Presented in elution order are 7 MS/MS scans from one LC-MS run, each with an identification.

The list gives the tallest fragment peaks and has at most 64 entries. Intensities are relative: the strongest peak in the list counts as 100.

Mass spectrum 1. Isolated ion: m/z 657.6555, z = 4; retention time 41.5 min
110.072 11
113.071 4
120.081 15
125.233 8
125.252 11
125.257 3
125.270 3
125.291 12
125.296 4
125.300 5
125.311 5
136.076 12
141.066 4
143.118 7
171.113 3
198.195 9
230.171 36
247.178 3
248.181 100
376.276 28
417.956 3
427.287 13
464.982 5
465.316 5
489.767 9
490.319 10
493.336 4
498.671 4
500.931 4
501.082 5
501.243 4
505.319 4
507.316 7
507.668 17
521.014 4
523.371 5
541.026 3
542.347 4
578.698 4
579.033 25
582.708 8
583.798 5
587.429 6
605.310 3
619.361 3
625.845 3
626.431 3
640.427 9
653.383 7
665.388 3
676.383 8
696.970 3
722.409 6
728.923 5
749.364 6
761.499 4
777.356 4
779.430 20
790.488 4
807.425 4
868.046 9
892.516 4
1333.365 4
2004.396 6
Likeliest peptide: (tmt)-K(tmt)TK(tmt)PHIQVDIGGGTMK(tmt) with an M+1 precursor (0.99)
Peak assignments:
- 110.072: imm H
- 230.171: cleaved tag
- 376.276: y1
- 427.287: b5+++
- 464.982: b6+++
- 465.316: b6+++ M+1
- 507.316: y2
- 507.668: b7+++
- 523.371: b3++
- 579.033: b9+++
- 587.429: b1
- 640.427: b5++
- 665.388: y4
- 696.970: b6++
- 722.409: y5
- 779.430: y6
- 868.046: b9++
- 892.516: y7

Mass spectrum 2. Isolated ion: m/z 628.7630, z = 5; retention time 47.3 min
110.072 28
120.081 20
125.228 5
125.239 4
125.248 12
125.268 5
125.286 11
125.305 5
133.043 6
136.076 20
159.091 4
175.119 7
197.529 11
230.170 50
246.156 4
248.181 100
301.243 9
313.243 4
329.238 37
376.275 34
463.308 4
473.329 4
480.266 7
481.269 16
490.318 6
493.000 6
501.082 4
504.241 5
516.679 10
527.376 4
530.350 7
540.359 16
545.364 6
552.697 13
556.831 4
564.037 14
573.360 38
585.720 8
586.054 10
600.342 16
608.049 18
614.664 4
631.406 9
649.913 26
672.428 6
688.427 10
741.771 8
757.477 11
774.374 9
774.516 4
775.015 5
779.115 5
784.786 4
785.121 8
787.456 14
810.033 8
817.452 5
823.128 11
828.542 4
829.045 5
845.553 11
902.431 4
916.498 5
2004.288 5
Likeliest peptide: (tmt)-VPFVDEC(cam)GNHVK(tmt)PSK(tmt)PNGIK(tmt) with an M+1 precursor (0.85) / (tmt)-VPFVDEC(cam)GN(deam)HVK(tmt)PSK(tmt)PNGIK(tmt) (0.15)
The 1 Da shift has two readings: isotope or deamidation.
Peak assignments under the best match:
- 110.072: imm H
- 120.081: imm F
- 133.043: imm C(cam)
- 230.170: cleaved tag
- 301.243: a1
- 329.238: b1
- 376.275: y1
- 545.364: a3
- 552.697: y9+++
- 573.360: b3
- 585.720: y10+++
- 586.054: y10+++ M+1
- 631.406: y11+++
- 649.913: y8++
- 672.428: b4
- 688.427: y13+++
- 741.771: y14+++
- 757.477: y5
- 784.786: y15+++
- 785.121: y15+++ M+1
- 787.456: b5
- 823.128: y16+++
- 828.542: y9++
- 829.045: y9++ M+1
- 916.498: b6

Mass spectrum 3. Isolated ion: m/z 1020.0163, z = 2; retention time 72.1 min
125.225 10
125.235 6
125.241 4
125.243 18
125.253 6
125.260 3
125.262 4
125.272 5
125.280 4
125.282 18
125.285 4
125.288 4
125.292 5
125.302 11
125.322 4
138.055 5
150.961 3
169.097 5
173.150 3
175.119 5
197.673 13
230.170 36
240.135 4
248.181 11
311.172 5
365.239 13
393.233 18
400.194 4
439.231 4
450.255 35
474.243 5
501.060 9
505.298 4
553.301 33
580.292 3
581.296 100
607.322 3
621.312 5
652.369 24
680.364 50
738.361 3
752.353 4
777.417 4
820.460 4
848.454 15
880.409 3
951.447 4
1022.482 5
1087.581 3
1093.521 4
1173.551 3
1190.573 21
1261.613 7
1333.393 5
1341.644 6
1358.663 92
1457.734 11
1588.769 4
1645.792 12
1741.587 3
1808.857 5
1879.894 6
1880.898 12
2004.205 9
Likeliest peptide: (tmt)-YGMVPAPAAAQMFGNAGR with an M+1 precursor (0.99)
Peak assignments:
- 169.097: internal-PA
- 175.119: y1
- 230.170: cleaved tag
- 240.135: internal-APA
- 311.172: internal-APAA
- 365.239: a1
- 393.233: b1
- 400.194: y4-NH3
- 439.231: internal-PAAAQ
- 450.255: b2
- 474.243: y5
- 553.301: a3
- 581.296: b3
- 621.312: y6
- 652.369: a4
- 680.364: b4
- 752.353: y7
- 777.417: b5
- 820.460: a6
- 848.454: b6
- 880.409: y8
- 951.447: y9
- 1022.482: y10
- 1087.581: b9
- 1093.521: y11
- 1173.551: y12-NH3
- 1190.573: y12
- 1261.613: y13
- 1341.644: y14-NH3
- 1358.663: y14
- 1457.734: y15
- 1588.769: y16
- 1645.792: y17

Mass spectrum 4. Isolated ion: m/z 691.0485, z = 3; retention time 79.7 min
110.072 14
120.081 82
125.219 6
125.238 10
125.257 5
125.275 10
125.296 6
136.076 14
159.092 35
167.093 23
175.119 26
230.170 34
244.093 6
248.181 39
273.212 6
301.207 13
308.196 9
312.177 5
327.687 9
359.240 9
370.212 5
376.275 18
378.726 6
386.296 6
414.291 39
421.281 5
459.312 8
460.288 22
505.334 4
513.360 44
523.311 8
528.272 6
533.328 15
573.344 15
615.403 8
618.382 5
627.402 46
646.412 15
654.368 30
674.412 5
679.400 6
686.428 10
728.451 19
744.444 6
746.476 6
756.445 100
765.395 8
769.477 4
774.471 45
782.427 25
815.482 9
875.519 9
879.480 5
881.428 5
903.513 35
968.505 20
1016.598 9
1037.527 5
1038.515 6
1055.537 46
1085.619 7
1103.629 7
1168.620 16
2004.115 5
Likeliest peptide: (tmt)-ALVNEFLSWQH(cam)TALR (0.90)
Peak assignments:
- 110.072: imm H
- 120.081: imm F
- 159.092: imm W
- 175.119: y1
- 230.170: cleaved tag
- 244.093: internal-NE
- 273.212: a1
- 301.207: b1
- 327.687: y5++
- 359.240: y3
- 386.296: a2
- 414.291: b2
- 460.288: y4
- 513.360: b3
- 528.272: y8++
- 627.402: b4
- 654.368: y5
- 728.451: a5
- 756.445: b5
- 765.395: y6-NH3
- 782.427: y6
- 875.519: a6
- 903.513: b6
- 968.505: y7
- 1016.598: b7
- 1037.527: y8-H2O
- 1038.515: y8-NH3
- 1055.537: y8
- 1085.619: b8-H2O
- 1103.629: b8
- 1168.620: y9

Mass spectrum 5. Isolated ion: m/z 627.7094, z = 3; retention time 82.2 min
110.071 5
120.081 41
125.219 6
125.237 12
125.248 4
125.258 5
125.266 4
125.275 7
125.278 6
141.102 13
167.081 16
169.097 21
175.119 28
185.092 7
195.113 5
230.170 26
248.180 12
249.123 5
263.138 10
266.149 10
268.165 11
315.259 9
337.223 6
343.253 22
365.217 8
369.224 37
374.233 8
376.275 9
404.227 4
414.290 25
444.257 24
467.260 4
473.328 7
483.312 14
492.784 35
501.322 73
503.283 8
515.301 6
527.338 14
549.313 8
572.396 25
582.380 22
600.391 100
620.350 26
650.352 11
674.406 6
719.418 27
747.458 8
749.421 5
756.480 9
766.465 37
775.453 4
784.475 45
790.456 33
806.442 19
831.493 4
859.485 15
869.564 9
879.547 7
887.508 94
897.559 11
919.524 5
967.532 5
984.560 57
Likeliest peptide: (tmt)-LASVPSLPPAVAQFVR (0.99)
Peak assignments:
- 120.081: imm F
- 141.102: internal-PA-CO
- 167.081: internal-PS-H2O
- 169.097: internal-PA
- 175.119: y1
- 185.092: internal-PS
- 195.113: internal-PP
- 230.170: cleaved tag
- 266.149: internal-PPA
- 268.165: internal-PAV
- 315.259: a1
- 343.253: b1
- 365.217: internal-PPAV
- 404.227: y3-NH3
- 414.290: b2
- 444.257: y8++
- 467.260: internal-PAVAQ
- 473.328: a3
- 483.312: b3-H2O
- 492.784: y9++
- 501.322: b3
- 549.313: y4
- 572.396: a4
- 582.380: b4-H2O
- 600.391: b4
- 620.350: y5
- 719.418: y6
- 756.480: a6
- 766.465: b6-H2O
- 784.475: b6
- 790.456: y7
- 869.564: a7
- 879.547: b7-H2O
- 887.508: y8
- 897.559: b7
- 967.532: y9-NH3
- 984.560: y9

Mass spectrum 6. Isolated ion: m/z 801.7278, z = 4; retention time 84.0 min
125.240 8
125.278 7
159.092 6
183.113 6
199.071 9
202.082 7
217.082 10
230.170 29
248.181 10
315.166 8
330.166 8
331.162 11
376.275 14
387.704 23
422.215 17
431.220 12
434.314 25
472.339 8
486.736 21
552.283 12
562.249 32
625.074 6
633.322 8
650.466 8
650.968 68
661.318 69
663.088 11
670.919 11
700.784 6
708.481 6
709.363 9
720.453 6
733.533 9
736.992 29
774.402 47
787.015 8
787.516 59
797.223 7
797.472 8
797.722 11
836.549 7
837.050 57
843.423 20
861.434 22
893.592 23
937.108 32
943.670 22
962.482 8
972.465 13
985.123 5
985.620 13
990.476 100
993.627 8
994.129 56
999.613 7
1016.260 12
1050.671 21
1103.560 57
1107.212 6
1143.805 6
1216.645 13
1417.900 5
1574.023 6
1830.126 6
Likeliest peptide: (tmt)-DGC(cam)VLSELINSLVTGDK(tmt)PIK(tmt)K(tmt) with an M+1 precursor (0.99)
Peak assignments:
- 199.071: internal-SE-H2O
- 202.082: internal-NS
- 217.082: internal-SE
- 230.170: cleaved tag
- 315.166: internal-INS
- 330.166: internal-LSE
- 376.275: y1
- 434.314: y5+++
- 472.339: y4++
- 562.249: b3
- 625.074: y11+++
- 633.322: a4
- 650.968: y5++
- 661.318: b4
- 663.088: y12+++
- 700.784: y13+++
- 708.481: y6++
- 733.533: y2
- 736.992: y7++
- 774.402: b5
- 787.516: y8++
- 797.223: precursor-NH3++++
- 797.472: precursor-NH3++++ M+1
- 797.722: precursor-NH3++++ M+2
- 837.050: y9++
- 843.423: b6-H2O
- 861.434: b6
- 893.592: y10++
- 937.108: y11++
- 943.670: y4
- 962.482: a7
- 972.465: b7-H2O
- 985.123: y12-H2O++
- 985.620: y12-NH3++
- 990.476: b7
- 994.129: y12++
- 1050.671: y13++
- 1103.560: b8
- 1107.212: y14++
- 1216.645: b9
- 1574.023: y8

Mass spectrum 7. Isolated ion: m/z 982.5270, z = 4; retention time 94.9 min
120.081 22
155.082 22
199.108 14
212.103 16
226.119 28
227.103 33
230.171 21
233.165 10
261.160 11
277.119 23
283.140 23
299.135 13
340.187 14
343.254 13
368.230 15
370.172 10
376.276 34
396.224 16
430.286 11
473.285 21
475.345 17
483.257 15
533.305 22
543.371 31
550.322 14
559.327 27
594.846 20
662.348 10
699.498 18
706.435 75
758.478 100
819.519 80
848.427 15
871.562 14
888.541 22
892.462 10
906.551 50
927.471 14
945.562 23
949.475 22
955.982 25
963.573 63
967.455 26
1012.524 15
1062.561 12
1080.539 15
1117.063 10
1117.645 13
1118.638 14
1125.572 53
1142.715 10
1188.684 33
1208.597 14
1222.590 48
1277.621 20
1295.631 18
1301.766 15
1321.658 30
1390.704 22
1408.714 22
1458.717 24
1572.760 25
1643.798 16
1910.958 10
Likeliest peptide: (tmt)-LSLYLSGPGALFEVPELGPLANHVC(cam)LTWESLTGR with an M+1 precursor (0.99)
Peak assignments:
- 120.081: imm F
- 155.082: internal-GP
- 199.108: internal-PE-CO
- 212.103: internal-GPG
- 226.119: internal-PGA
- 227.103: internal-PE
- 230.171: cleaved tag
- 233.165: internal-LF-CO
- 261.160: internal-LF
- 277.119: internal-FE
- 283.140: internal-GPGA
- 299.135: internal-SGPG
- 340.187: internal-PEL
- 343.254: b1
- 396.224: internal-PLAN
- 430.286: b2
- 533.305: y5
- 543.371: b3
- 662.348: y6
- 706.435: b4
- 819.519: b5
- 848.427: y7
- 888.541: b6-H2O
- 906.551: b6
- 927.471: y16++
- 945.562: b7-H2O
- 949.475: y8
- 955.982: y17++
- 963.573: b7
- 1012.524: y18++
- 1062.561: y9
- 1117.063: y20-NH3++
- 1117.645: b9
- 1125.572: y20++
- 1188.684: b10
- 1222.590: y10
- 1301.766: b11
- 1321.658: y11
- 1458.717: y12
- 1572.760: y13
- 1643.798: y14
- 1910.958: y17

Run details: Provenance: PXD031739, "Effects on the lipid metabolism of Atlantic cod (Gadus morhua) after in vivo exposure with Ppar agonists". Derived from Gadus morhua. Juvenile male Atlantic cod were injected with the Ppar agonists WY-14,643 or GW501516 at low and high dose, or with solvent control. Liver proteomics with TMT 10-plex labelling was used to study effects on lipid metabolism. Liver lysed in urea, trypsin digested, TMT 10-plex labelled, high-pH reversed-phase fractionated into 8 fractions, 2-hour nano-LC gradient, Q Exactive HF. Sample conditions: material: liver. Protease used: trypsin. The method of fragmentation was HCD.